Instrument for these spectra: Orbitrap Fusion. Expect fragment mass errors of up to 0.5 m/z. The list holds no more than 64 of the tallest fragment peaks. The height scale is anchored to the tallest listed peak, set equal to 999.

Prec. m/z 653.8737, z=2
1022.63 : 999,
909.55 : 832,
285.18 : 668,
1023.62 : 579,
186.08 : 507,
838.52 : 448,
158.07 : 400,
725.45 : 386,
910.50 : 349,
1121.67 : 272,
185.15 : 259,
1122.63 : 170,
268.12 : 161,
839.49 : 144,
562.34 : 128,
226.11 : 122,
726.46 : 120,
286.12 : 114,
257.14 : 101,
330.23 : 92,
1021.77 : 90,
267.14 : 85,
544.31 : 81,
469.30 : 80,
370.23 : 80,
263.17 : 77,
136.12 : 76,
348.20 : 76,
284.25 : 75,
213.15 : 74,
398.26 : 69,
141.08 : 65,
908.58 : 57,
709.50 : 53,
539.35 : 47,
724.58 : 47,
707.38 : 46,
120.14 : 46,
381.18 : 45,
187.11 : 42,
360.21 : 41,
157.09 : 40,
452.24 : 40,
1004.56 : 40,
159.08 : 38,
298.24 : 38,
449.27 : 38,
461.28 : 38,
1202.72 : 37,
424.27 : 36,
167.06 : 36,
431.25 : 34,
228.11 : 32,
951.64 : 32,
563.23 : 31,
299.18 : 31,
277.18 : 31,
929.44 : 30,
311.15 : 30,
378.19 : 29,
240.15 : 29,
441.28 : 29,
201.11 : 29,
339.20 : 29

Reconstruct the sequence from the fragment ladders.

The precursor ion at m/z 653.8737 carries charge 2+, so its neutral mass is 1305.733 Da.

y series, reading in from the C-terminus, initial value water plus a proton (19.018):
y? 185.15: +166.13 = a gap of unknown composition
y? 348.20: +163.05 = Y
y? 461.28: +113.08 = L/I
y? 562.34: +101.06 = T
y? 725.45: +163.11 = Y
y? 838.52: +113.07 = L/I
y? 909.55: +71.03 = A
y? 1022.63: +113.08 = L/I
y? 1121.67: +99.04 = V
Mass difference, last y ion to MH+: 185.07 = tentatively A + N, or G + K/Q, order unknown

Starting from a proton (1.007), the b series reads from the N-terminus:
b2 186.08: +185.07 = tentatively A + N, or G + K/Q, order unknown
b3 285.18: +99.10 = V
b4 398.26: +113.08 = L/I
b5 469.30: +71.04 = A

So far the sequence reads <185.07>VLALYTLY<166.13>, with masses in place of the unread parts. L = Leu or Ile.

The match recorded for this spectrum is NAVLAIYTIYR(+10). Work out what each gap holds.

NA accounts for the 185.07 gap (calc. 185.080).
R(+10) accounts for the 166.13 gap (calc. 166.109).
The peptide's calculated mass is 1305.732 Da.

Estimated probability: 0.99
Annotation: y8 1022.63; y7 909.55; b3 285.18; y8 M+1 1023.62; b2 186.08; y6 838.52; a2 158.07; y5 725.45; y7 M+1 910.50; y9 1121.67; y1 185.15; b3-NH3 268.12; y6 M+1 839.49; y4 562.34; y5 M+1 726.46; a3 257.14; y2-H2O 330.23; b3-H2O 267.14; y4-H2O 544.31; b5 469.30; a4 370.23; immonium Y 136.12; y2 348.20; b4 398.26; y5-H2O 707.38; b4-NH3 381.18; b5-NH3 452.24; y8-H2O 1004.56; y3 461.28; y1-H2O 167.06; y4 M+1 563.23; a5 441.28